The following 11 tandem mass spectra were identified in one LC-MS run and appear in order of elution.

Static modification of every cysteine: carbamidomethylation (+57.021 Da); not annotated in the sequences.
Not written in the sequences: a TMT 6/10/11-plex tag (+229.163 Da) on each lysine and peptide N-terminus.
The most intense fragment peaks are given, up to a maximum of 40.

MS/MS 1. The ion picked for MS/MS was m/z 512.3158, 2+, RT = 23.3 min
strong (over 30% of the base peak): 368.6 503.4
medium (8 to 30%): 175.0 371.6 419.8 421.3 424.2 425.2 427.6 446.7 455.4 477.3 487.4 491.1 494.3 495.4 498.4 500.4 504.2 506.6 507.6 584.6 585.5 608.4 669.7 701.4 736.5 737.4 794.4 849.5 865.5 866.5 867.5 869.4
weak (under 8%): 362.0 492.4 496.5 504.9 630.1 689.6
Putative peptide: GHLAQLR - strong
Identified fragments:
* 175.0 = y1
* 487.4 = y4
* 737.4 = y6
* 424.2 = b2
* 608.4 = b4
* 736.5 = b5
* 368.6 = b5^2
* 849.5 = b6
* 503.4 = precursor-18^2

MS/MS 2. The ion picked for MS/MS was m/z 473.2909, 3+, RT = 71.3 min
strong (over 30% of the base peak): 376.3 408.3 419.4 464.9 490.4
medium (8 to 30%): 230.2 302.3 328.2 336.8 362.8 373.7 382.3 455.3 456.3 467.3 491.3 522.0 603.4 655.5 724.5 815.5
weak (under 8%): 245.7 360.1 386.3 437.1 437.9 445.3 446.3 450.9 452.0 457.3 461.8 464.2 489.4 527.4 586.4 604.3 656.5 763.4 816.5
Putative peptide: IIAQCLNK - very strong
Identified fragments:
* 376.3 = y1
* 490.4 = y2
* 245.7 = y2^2
* 603.4 = y3
* 302.3 = y3^2
* 763.4 = y4
* 382.3 = y4^2
* 527.4 = b3
* 655.5 = b4
* 328.2 = b4^2
* 815.5 = b5
* 408.3 = b5^2
* 464.9 = b6^2
* 522.0 = b7^2
* 586.4 = y3-17
* 467.3 = precursor-18^3
* 491.3 = y2 iso1
* 604.3 = y3 iso1
* 656.5 = b4 iso1
* 816.5 = b5 iso1

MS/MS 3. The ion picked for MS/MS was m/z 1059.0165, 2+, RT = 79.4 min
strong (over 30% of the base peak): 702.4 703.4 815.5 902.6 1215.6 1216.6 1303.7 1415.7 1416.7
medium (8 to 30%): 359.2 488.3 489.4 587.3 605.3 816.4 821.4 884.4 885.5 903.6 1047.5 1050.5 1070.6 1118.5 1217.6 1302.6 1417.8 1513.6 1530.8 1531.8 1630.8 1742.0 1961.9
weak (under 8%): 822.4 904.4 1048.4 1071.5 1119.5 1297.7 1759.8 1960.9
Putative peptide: EEVDLSPAPESEVEAMR - very strong
Identified fragments:
* 605.3 = y5
* 821.4 = y7
* 1047.5 = y9
* 1118.5 = y10
* 1215.6 = y11
* 1302.6 = y12
* 1415.7 = y13
* 1530.8 = y14
* 359.2 = b1
* 488.3 = b2
* 587.3 = b3
* 702.4 = b4
* 815.5 = b5
* 902.6 = b6
* 1070.6 = b8
* 884.4 = b6-18
* 489.4 = b2 iso1
* 703.4 = b4 iso1
* 885.5 = b6-18 iso1
* 903.6 = b6 iso1
* 1071.5 = b8 iso1
* 1119.5 = y10 iso1

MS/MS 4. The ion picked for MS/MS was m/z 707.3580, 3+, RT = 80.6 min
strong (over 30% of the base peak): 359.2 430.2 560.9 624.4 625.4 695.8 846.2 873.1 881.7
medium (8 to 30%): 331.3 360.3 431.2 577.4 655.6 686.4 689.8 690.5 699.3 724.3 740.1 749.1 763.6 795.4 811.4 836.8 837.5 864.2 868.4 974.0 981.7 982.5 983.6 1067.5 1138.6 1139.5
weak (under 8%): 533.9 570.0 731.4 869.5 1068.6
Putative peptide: TPPVPDSGSANGSFFAPSR - very strong
Identified fragments:
* 359.2 = y3
* 430.2 = y4
* 577.4 = y5
* 724.3 = y6
* 811.4 = y7
* 868.4 = y8
* 982.5 = y9
* 749.1 = y15^2
* 331.3 = b1
* 624.4 = b4
* 1067.5 = b9
* 1138.6 = b10
* 570.0 = b10^2
* 655.6 = b12^2
* 699.3 = b13^2
* 846.2 = b15^2
* 881.7 = b16^2
* 560.9 = b10-18^2
* 763.6 = b14-18^2
* 360.3 = y3 iso1
* 431.2 = y4 iso1
* 625.4 = b4 iso1
* 869.5 = y8 iso1
* 983.6 = y9 iso1
* 1068.6 = b9 iso1
* 1139.5 = b10 iso1

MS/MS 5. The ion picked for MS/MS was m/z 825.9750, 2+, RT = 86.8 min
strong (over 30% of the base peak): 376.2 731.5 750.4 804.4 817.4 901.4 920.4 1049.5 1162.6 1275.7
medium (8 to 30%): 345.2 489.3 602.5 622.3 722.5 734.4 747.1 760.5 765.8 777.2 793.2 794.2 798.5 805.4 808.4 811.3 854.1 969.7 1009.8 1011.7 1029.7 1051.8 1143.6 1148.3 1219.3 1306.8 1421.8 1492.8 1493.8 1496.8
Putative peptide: DYNQAVEILK - very strong
Identified fragments:
* 376.2 = y1
* 489.3 = y2
* 602.5 = y3
* 731.5 = y4
* 901.4 = y6
* 1029.7 = y7
* 1143.6 = y8
* 1306.8 = y9
* 345.2 = b1
* 622.3 = b3
* 750.4 = b4
* 920.4 = b6
* 1049.5 = b7
* 1162.6 = b8
* 1275.7 = b9
* 1011.7 = y7-18
* 817.4 = precursor-18^2

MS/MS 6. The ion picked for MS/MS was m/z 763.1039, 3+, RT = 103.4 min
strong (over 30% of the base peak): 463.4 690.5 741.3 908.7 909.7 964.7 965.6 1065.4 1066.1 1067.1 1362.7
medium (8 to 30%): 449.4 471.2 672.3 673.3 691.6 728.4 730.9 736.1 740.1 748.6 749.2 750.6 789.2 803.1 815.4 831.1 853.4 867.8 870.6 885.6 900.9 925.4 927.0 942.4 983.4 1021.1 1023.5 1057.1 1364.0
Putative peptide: QLPKPNQDTMQILFR - very strong
Identified fragments:
* 1023.5 = y8
* 1362.7 = y11
* 965.6 = y14^2
* 471.2 = b2
* 925.4 = b4
* 463.4 = b4^2
* 690.5 = b8^2
* 741.3 = b9^2
* 870.6 = b11^2
* 927.0 = b12^2
* 983.4 = b13^2
* 1057.1 = b14^2

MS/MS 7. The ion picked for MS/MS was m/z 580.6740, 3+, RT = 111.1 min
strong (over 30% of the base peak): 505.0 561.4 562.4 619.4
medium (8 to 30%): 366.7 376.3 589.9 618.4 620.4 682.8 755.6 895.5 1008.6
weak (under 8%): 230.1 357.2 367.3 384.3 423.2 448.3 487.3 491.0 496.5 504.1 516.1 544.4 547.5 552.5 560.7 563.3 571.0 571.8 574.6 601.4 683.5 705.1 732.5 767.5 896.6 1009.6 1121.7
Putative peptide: YGLGFQIIGGEK - very strong
Identified fragments:
* 376.3 = y1
* 562.4 = y3
* 619.4 = y4
* 732.5 = y5
* 366.7 = y5^2
* 423.2 = y6^2
* 767.5 = b5
* 384.3 = b5^2
* 895.5 = b6
* 448.3 = b6^2
* 1008.6 = b7
* 505.0 = b7^2
* 1121.7 = b8
* 618.4 = b10^2
* 682.8 = b11^2
* 601.4 = y4-18
* 896.6 = b6 iso1
* 1009.6 = b7 iso1

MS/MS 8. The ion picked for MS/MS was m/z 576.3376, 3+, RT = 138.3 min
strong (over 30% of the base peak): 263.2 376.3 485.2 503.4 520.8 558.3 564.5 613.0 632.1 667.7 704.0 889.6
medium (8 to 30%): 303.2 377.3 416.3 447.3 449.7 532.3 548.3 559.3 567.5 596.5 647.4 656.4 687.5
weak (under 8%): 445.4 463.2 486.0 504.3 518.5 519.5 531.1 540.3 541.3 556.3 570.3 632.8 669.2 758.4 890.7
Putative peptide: QLGAEVAAALASLQR - strong
Identified fragments:
* 303.2 = y2
* 416.3 = y3
* 503.4 = y4
* 687.5 = y6
* 758.4 = y7
* 449.7 = b7^2
* 485.2 = b8^2
* 520.8 = b9^2
* 613.0 = b11^2
* 656.4 = b12^2
* 647.4 = b12-18^2
* 704.0 = b13-18^2
* 504.3 = y4 iso1

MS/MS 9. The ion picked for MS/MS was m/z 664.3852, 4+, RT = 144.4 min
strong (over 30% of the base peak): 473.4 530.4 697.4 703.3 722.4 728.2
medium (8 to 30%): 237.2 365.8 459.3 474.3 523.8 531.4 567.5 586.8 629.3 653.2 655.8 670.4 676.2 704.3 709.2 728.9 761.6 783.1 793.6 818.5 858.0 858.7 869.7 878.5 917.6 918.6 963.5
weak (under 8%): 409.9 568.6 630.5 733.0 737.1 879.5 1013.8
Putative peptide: LFSQLVESGNPALEPLTVGPK - strong
Identified fragments:
* 473.4 = y2
* 237.2 = y2^2
* 530.4 = y3
* 629.3 = y4
* 365.8 = y5^2
* 676.2 = y11^2
* 733.0 = y12^2
* 761.6 = y13^2
* 869.7 = y15^2
* 818.5 = b5
* 409.9 = b5^2
* 917.6 = b6
* 567.5 = b8^2
* 653.2 = b10^2
* 737.1 = b12^2
* 793.6 = b13^2
* 858.0 = b14^2
* 963.5 = b16^2
* 1013.8 = b17^2
* 728.2 = b12-18^2
* 474.3 = y2 iso1
* 531.4 = y3 iso1
* 918.6 = b6 iso1

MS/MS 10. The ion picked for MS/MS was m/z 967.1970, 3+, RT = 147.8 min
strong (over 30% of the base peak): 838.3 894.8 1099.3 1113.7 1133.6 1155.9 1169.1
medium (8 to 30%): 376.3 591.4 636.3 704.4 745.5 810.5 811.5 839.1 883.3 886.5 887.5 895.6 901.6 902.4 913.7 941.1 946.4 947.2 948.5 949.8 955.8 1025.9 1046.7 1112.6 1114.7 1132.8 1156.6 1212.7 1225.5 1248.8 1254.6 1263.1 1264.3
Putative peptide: HSEQVPDILQLNAIFNM(ox)LNTK - strong
Identified fragments:
* 376.3 = y1
* 591.4 = y3
* 704.4 = y4
* 1112.6 = y7
* 1225.5 = y8
* 883.3 = y13^2
* 810.5 = b5
* 1248.8 = b9
* 745.5 = b11^2
* 838.3 = b13^2
* 894.8 = b14^2
* 1263.1 = b20^2
* 948.5 = y6-17
* 811.5 = b5 iso1

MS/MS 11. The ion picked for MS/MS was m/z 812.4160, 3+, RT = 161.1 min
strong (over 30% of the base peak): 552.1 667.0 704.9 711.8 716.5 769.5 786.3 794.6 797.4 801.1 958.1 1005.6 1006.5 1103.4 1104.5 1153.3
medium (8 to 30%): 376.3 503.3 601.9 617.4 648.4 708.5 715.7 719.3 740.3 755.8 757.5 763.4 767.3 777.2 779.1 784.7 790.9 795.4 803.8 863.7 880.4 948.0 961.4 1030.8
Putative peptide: TLLDDFAPMVPQLCEMLGR - strong
Identified fragments:
* 1103.4 = y9
* 552.1 = y9^2
* 601.9 = y10^2
* 1005.6 = b7
* 617.4 = b9^2
* 667.0 = b10^2
* 769.5 = b5-18
* 715.7 = b11^2 or y12^2
* 1104.5 = y9 iso1

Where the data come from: The sample under study is from Homo sapiens. Experimental condition: fraction: 2. Peptides were produced with trypsin as the protease. Spectra were acquired by CID fragmentation; the instrument was Orbitrap Fusion Lumos. Expect fragment mass errors of up to 0.5 m/z.